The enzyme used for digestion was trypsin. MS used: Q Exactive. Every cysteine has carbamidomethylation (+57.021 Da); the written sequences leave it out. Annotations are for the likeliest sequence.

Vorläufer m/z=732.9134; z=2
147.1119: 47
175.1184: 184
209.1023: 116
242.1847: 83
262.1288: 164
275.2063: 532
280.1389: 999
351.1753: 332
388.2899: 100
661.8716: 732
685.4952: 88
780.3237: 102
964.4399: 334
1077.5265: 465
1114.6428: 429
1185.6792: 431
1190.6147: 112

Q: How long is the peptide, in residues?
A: 14 amino acid residues.

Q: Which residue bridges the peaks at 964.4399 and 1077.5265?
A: A difference of 113.0866 is observed; it matches leucine or isoleucine (L/I), residue mass 113.0841.

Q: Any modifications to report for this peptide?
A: Nope.

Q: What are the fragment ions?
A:
280.1389	b3
661.8716	y12++
275.2063	y2
1077.5265	b11
1185.6792	y11
1114.6428	y10
964.4399	b10
351.1753	b4
262.1288	b3-H2O
209.1023	int. AH
1190.6147	b12
780.3237	b8
388.2899	y3
685.4952	y6
242.1847	int. IK
147.1119	y1

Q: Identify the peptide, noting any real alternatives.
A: AAHANAEDLALIKK
P(correct): 0.99